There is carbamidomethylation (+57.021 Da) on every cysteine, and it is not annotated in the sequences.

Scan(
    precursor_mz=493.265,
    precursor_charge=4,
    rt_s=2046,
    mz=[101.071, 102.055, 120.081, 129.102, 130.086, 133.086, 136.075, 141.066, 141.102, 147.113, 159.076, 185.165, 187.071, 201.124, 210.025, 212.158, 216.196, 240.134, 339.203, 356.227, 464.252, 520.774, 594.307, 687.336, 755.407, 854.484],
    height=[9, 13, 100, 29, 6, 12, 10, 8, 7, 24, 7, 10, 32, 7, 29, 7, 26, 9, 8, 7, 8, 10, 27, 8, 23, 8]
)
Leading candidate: QKVIGAGEFGEVYKGM[Oxidation]LK
Assignment confidence: probable, 90%
Theoretical neutral mass: 1969.0343 Da
Intensity explained: 76%
Bond coverage: 8 of 17
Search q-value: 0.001
Source protein: Ephrin type-A receptor 2 (EPHA2, P29317)
Location: 616-633
Observed mass: 1969.031 Da
Order not fixed by the main ion series: Q1-V3, I4-A6, G7-E8, G10-E11, Y13-K14, G15-L17
Fragment ions:
a(1)	101.071
immonium E	102.055
b(2)-H2O^2	120.081
y(1)-H2O	129.102
y(1)-NH3	130.086
immonium Y	136.075
y(1)	147.113
internal GE-CO	159.076
internal GE	187.071
b(2)-NH3	240.134
b(3)-NH3	339.203
b(3)	356.227
y(4)	464.252
y(9)^2	520.774
y(10)^2	594.307
y(12)^2	687.336
y(6)	755.407
y(7)	854.484

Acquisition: organism=Homo sapiens. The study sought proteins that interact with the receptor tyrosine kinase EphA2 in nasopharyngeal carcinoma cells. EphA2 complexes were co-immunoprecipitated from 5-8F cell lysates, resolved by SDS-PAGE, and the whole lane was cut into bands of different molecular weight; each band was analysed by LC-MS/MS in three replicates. Experimental condition: strain: 5-8F nasopharyngeal carcinoma cell line; material: cell lysate; health: nasopharyngeal carcinoma; extract: anti-EphA2 co-immunoprecipitate, SDS-PAGE in-gel tryptic digest. Enzyme: trypsin. Precursors were fragmented using HCD; instrument: Q Exactive.